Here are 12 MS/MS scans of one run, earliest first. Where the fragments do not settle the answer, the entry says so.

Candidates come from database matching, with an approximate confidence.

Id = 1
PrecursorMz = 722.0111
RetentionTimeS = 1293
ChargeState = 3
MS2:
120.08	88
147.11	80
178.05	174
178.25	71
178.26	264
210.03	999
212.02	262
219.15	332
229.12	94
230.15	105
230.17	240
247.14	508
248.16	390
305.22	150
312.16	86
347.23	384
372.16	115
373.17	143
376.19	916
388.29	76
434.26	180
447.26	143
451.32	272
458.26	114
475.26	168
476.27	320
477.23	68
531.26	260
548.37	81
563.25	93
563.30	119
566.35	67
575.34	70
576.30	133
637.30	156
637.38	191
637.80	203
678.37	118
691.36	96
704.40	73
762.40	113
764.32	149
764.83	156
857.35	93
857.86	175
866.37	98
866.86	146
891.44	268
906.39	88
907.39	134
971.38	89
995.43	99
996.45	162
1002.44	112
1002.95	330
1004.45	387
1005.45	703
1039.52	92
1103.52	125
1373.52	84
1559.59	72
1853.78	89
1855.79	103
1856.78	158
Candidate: (+304.21)-EEQAEPDGTEDADK(+304.21) with a sodium ion in place of a proton (+21.982 Da) (unlocalised) (possible, 40%); else anything else (possible, 60%)
Fragment ions: 451.32 (y1); 891.44 (b5); 531.26 (y7++); 637.80 (y9++ isotope); 637.38 (y3); 434.26 (b1); 637.30 (y9++); 305.22 (cleaved tag); 1103.52 (b7); 563.30 (b2); 762.40 (b4); 691.36 (b3); 566.35 (y2)

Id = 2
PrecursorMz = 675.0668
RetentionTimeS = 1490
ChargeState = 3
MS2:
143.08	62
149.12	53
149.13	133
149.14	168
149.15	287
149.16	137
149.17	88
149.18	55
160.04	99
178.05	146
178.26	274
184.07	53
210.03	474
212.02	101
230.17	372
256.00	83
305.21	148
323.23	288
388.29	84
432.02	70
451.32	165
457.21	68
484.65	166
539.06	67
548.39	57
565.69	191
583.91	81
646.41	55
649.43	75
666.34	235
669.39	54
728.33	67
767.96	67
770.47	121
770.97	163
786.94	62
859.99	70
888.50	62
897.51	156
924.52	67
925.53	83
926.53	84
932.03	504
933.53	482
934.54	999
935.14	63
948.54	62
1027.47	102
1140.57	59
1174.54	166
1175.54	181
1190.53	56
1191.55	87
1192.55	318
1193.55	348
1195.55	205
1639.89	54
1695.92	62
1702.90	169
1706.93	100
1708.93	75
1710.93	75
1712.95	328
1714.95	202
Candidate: AAADQDREAVLK(+304.21)K(+304.21) (probable, 85%); else anything else (unlikely, 15%)
Fragment ions: 451.32 (y1); 305.21 (cleaved tag); 1027.47 (b10); 583.91 (y5++); 457.21 (b5); 728.33 (b7); 786.94 (b12++); 143.08 (b2); 1140.57 (b11); 548.39 (y4++); 669.39 (parent-NH3+++)

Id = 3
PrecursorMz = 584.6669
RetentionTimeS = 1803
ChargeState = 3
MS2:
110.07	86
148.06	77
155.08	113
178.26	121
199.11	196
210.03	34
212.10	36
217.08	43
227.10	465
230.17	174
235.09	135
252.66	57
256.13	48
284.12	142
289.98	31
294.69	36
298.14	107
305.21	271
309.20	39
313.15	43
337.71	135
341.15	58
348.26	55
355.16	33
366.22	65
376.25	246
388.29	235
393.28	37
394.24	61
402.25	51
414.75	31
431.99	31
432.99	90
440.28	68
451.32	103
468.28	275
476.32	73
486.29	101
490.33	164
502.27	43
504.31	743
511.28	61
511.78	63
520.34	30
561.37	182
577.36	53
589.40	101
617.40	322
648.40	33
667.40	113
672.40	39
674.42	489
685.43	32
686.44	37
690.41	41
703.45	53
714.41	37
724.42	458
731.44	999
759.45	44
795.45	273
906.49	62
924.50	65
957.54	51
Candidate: (+304.21)-AQIGGPEAGK(+304.21)SE (confident, 99%)
Fragment ions: 731.44 (b5); 504.31 (b2); 674.42 (b4); 227.10 (int. PE); 724.42 (y4); 617.40 (b3); 795.45 (y5); 305.21 (cleaved tag); 376.25 (b1); 199.11 (int. PE-CO); 561.37 (int. AGK(+304.21)); 490.33 (int. GK(+304.21)); 284.12 (int. GPE); 235.09 (y2); 667.40 (y3); 155.08 (int. GP); 298.14 (int. PEA); 589.40 (a3); 148.06 (y1); 476.32 (a2); 924.50 (y6); 511.78 (y7++ isotope); 906.49 (y6-H2O); 511.28 (y7++); 341.15 (int. GGPE); 348.26 (a1); 703.45 (a5); 577.36 (int. GK(+304.21)S); 957.54 (b7); 759.45 (b10++); 217.08 (y2-H2O); 502.27 (y7-H2O++); 690.41 (int. EAGK(+304.21)); 714.41 (b5-NH3); 212.10 (int. GGP); 648.40 (int. AGK(+304.21)S); 355.16 (int. GPEA); 520.34 (int. K(+304.21)S)

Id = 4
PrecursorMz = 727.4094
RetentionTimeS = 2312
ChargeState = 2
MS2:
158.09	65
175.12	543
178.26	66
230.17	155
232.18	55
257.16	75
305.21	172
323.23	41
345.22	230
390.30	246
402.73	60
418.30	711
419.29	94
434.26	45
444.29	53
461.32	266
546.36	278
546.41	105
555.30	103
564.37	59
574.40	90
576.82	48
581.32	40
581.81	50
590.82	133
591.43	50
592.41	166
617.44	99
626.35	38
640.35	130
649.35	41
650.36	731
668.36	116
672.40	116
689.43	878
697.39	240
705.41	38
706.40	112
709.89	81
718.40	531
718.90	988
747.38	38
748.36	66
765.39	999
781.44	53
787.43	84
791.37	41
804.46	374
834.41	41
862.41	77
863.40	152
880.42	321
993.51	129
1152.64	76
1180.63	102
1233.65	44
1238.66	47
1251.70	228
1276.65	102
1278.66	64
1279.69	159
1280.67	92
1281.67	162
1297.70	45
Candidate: (+304.21)-RLN(+0.98)DFASAVR (confident, 99%)
Fragment ions: 765.39 (y7); 718.90 (parent-NH3++); 689.43 (b3); 650.36 (y6); 175.12 (y1); 718.40 (parent-H2O++); 804.46 (b4); 880.42 (y8); 461.32 (b1); 1251.70 (a9); 305.21 (cleaved tag); 1279.69 (b9); 863.40 (y8-NH3); 590.82 (b8++); 640.35 (b9++); 993.51 (y9); 672.40 (b3-NH3); 546.41 (a2); 555.30 (b7++); 1180.63 (b8); 574.40 (b2); 787.43 (b4-NH3); 862.41 (y8-H2O); 1152.64 (a8); 257.16 (y2-NH3); 748.36 (y7-NH3); 158.09 (y1-NH3); 581.81 (b8-H2O++); 747.38 (y7-H2O)

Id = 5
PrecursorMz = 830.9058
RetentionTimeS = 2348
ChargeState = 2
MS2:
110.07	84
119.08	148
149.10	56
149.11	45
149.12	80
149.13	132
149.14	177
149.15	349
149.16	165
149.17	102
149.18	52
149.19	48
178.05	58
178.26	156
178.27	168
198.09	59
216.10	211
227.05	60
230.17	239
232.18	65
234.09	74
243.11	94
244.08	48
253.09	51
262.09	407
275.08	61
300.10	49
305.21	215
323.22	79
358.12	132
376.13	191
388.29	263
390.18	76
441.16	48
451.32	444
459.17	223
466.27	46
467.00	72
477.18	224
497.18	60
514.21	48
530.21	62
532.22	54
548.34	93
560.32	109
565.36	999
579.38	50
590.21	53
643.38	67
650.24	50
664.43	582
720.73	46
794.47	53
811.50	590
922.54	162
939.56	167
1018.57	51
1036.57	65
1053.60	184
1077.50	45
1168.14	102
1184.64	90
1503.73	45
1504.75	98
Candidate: TC(+57.02)NTMNQFVNK(+304.21) (probable, 90%)
Fragment ions: 565.36 (y2); 811.50 (y4); 664.43 (y3); 451.32 (y1); 262.09 (b2); 477.18 (b4); 459.17 (b4-H2O); 305.21 (cleaved tag); 216.10 (int. NT); 376.13 (b3); 1053.60 (y6); 939.56 (y5); 922.54 (y5-NH3); 358.12 (b3-H2O); 243.11 (int. NQ); 548.34 (y2-NH3); 1184.64 (y7); 390.18 (int. NQF); 234.09 (a2); 1036.57 (y6-NH3); 275.08 (int. C(+57.02)N); 198.09 (int. NT-H2O); 794.47 (y4-NH3); 590.21 (b5-H2O); 244.08 (b2-H2O)

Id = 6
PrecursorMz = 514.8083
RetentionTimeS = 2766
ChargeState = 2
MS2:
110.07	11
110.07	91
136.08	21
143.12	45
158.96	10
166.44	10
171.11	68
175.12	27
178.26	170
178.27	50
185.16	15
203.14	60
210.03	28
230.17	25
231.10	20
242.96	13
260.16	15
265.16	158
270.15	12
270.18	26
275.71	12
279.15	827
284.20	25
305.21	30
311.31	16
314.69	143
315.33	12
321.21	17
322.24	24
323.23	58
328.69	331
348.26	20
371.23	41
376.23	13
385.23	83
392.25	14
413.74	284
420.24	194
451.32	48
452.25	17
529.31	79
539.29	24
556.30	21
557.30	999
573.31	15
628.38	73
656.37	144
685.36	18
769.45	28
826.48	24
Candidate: (+304.21)-DHVLGLA (probable, 95%)
Fragment ions: 557.30 (b2); 413.74 (b5++); 420.24 (b1); 656.37 (b3); 110.07 (imm(H)); 385.23 (b4++); 529.31 (a2); 628.38 (a3); 171.11 (int. LG); 203.14 (y2); 143.12 (int. LG-CO); 305.21 (cleaved tag); 769.45 (b4); 270.18 (int. VLG); 284.20 (int. LGL); 826.48 (b5); 539.29 (b2-H2O); 260.16 (y3); 376.23 (b4-H2O++)

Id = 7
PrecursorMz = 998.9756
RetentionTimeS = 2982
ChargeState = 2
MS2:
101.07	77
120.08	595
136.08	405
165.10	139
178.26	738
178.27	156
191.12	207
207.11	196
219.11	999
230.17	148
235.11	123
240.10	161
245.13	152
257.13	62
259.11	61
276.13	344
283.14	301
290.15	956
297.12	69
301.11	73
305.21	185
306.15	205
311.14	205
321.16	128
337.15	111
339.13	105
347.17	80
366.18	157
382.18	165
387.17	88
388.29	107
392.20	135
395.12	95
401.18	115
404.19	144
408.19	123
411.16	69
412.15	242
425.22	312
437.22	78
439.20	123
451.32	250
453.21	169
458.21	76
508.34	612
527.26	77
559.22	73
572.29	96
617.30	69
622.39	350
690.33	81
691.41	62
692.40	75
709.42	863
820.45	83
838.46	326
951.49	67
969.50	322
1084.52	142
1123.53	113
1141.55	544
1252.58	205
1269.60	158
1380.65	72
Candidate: FAAYFQQGDMESNGK(+304.21) (confident, 99%)
Fragment ions: 219.11 (b2); 290.15 (b3); 709.42 (y4); 508.34 (y2); 120.08 (imm(F)); 1141.55 (y8); 136.08 (imm(Y)); 622.39 (y3); 276.13 (int. FQ); 838.46 (y5); 969.50 (y6); 425.22 (a4); 283.14 (int. YF-CO); 451.32 (y1); 191.12 (a2); 311.14 (int. YF); 306.15 (int. AAY); 1252.58 (y9-NH3); 207.11 (int. AY-CO); 305.21 (cleaved tag); 453.21 (b4); 382.18 (int. AYF); 1269.60 (y9); 404.19 (int. FQQ); 1084.52 (y7); 439.20 (int. YFQ); 235.11 (int. AY); 1123.53 (y8-H2O); 820.45 (y5-H2O); 690.33 (y10-H2O++); 101.07 (imm(Q)); 692.40 (y4-NH3); 301.11 (int. QGD); 1380.65 (y10-NH3); 951.49 (y6-H2O); 691.41 (y4-H2O); 257.13 (int. QQ)

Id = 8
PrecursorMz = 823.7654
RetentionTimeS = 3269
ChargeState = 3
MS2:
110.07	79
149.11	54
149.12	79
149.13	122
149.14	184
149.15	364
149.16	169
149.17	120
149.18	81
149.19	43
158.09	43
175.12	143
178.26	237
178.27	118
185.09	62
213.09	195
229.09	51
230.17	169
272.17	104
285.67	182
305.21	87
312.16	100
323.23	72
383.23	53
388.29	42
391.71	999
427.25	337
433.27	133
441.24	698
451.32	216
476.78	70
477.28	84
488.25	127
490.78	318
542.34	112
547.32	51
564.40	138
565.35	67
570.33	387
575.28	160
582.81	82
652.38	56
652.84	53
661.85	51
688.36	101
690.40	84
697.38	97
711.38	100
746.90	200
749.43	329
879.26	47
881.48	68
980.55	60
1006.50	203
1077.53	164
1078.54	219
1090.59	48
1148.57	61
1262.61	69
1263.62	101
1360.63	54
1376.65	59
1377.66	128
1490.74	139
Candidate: (+304.21)-AGHPDVVINNAAGNFISPSER (confident, 99%)
Fragment ions: 391.71 (b5++); 441.24 (b6++); 570.33 (b3); 490.78 (b7++); 1078.54 (y10 isotope); 1006.50 (y9); 213.09 (int. PD); 285.67 (b3++); 1077.53 (y10); 575.28 (y5); 175.12 (y1); 433.27 (b2); 488.25 (y4); 542.34 (a3); 688.36 (y6); 312.16 (int. PDV); 305.21 (cleaved tag); 110.07 (imm(H)); 1262.61 (y12); 881.48 (b6); 185.09 (int. SP); 1148.57 (y11); 980.55 (b7); 1376.65 (y13); 229.09 (int. NN); 547.32 (b8++); 158.09 (y1-NH3)

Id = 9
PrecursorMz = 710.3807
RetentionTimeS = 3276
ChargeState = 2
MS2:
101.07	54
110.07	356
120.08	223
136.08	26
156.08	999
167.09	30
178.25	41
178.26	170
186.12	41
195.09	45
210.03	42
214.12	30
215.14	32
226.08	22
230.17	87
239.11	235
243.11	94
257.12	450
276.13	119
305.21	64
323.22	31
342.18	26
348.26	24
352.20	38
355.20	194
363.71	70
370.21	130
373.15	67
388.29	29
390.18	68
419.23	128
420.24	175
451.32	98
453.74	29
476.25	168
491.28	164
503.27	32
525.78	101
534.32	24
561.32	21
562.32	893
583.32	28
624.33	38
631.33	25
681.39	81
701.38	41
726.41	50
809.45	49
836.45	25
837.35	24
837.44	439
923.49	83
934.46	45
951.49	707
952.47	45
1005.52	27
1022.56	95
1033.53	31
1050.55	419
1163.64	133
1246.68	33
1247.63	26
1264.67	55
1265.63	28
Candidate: (+304.21)-DAAFQNVLTH (confident, 99%)
Fragment ions: 156.08 (y1); 562.32 (b3); 951.49 (b6); 257.12 (y2); 837.44 (b5); 1050.55 (b7); 110.07 (imm(H)); 239.11 (y2-H2O); 120.08 (imm(F)); 420.24 (b1); 491.28 (b2); 1163.64 (b8); 370.21 (y3); 276.13 (int. FQ); 1022.56 (a7); 243.11 (int. QN); 923.49 (a6); 390.18 (int. FQN); 305.21 (cleaved tag); 1264.67 (b9); 101.07 (imm(Q)); 809.45 (a5); 934.46 (b6-NH3); 701.38 (parent-H2O++); 186.12 (int. NV-CO); 352.20 (y3-H2O); 1246.68 (b9-H2O); 215.14 (int. LT); 1033.53 (b7-NH3); 214.12 (int. NV); 583.32 (y5); 342.18 (int. QNV); 534.32 (a3)

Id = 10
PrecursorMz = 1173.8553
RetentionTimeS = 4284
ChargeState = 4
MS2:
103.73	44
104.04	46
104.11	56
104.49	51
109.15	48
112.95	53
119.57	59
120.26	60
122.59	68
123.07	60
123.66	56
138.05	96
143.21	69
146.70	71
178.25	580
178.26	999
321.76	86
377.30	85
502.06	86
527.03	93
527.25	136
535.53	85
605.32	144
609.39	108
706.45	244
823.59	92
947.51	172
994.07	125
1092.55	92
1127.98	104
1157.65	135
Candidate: (+304.21)-NEGITQPLPDSPK(+304.21)PM(+15.99)GTDQAIDALSSDFTC(+57.02)SSPTGK(+304.21) picked at isotope +1 (unlikely, 35%); else (+304.21)-NEGITQPLPDSP(+15.99)K(+304.21)PMGTDQAIDALSSDFTC(+57.02)SSPTGK(+304.21) picked at isotope +1 (unlikely, 5%); else (+304.21)-NEGITQPLPDSPK(+304.21)P(+15.99)MGTDQAIDALSSDFTC(+57.02)SSPTGK(+304.21) picked at isotope +1 (unlikely, 5%); else (+304.21)-NEGITQPLP(+15.99)DSPK(+304.21)PMGTDQAIDALSSDFTC(+57.02)SSPTGK(+304.21) picked at isotope +1 (unlikely, 5%); else anything else (possible, 50%)
Same sequence; the site is what is uncertain.
Fragment ions for the leading candidate: 706.45 (y4); 947.51 (b6); 605.32 (b3); 1157.65 (b8); 609.39 (y3)

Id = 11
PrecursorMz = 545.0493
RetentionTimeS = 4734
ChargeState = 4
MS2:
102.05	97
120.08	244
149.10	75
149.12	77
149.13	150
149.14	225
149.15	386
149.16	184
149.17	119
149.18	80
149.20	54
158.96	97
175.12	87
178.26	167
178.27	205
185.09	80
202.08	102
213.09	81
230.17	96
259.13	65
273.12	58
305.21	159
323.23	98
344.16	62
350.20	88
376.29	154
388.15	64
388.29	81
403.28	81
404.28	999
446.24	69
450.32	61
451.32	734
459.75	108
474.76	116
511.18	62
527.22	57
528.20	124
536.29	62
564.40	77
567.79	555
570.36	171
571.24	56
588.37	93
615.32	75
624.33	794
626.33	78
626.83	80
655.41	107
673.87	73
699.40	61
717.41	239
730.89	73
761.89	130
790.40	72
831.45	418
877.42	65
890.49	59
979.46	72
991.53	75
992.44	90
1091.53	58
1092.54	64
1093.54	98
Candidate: (+304.21)-VPSENVLGEVGDGFK(+304.21) + a sodium ion in place of a proton (+21.982 Da) (site open) (probable, 90%)
Fragment ions: 404.28 (b1); 624.33 (y9++); 451.32 (y1); 567.79 (y8++); 831.45 (b5); 120.08 (imm(F)); 717.41 (b4); 570.36 (b3-H2O); 305.21 (cleaved tag); 376.29 (a1); 474.76 (y6++); 655.41 (y3); 102.05 (imm(E)); 588.37 (b3); 185.09 (int. PS); 615.32 (y9-H2O++); 673.87 (y10++); 730.89 (y11++); 699.40 (b4-H2O)

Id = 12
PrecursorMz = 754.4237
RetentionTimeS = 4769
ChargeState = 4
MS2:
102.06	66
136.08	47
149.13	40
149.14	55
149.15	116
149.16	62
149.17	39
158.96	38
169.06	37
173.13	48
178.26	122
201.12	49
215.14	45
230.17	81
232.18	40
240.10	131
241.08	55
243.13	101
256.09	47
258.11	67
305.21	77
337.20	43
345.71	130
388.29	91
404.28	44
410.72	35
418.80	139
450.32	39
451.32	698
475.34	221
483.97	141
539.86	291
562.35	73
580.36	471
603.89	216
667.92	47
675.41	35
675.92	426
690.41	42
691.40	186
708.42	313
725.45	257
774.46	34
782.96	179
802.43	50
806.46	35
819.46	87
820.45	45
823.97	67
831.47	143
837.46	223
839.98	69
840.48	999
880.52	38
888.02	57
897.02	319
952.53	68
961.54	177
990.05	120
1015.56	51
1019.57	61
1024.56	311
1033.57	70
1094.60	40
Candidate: (+304.21)-IK(+304.21)LEQQ(+0.98)VDDLEGSLEQEK(+304.21) (possible, 45%); else (+304.21)-IK(+304.21)LEQ(+0.98)QVDDLEGSLEQEK(+304.21) (possible, 45%); else anything else (unlikely, 10%)
Same sequence; the site is what is uncertain.
Fragment ions for the leading candidate: 451.32 (y1); 580.36 (y2); 708.42 (y3); 1024.56 (b13-NH3++); 837.46 (y4); 691.40 (y3-NH3); 831.47 (b9-NH3++); 345.71 (y3-H2O++); 819.46 (y4-H2O); 305.21 (cleaved tag); 562.35 (y2-H2O); 839.98 (b9++); 952.53 (b11-NH3++); 102.06 (imm(E)); 1019.57 (y6-H2O); 690.41 (y3-H2O); 1094.60 (y7); 410.72 (y4-NH3++); 675.41 (b6++)

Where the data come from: organism=Mus musculus. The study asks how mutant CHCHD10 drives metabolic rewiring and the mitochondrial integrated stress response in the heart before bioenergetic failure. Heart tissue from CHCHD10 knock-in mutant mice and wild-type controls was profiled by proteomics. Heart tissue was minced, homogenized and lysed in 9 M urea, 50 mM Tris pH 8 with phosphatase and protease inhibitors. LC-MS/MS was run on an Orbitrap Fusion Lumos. Recorded for this sample: material: heart. The protein sample was treated with trypsin for digestion. The instrument was Orbitrap Fusion Lumos, and the fragmentation method was HCD.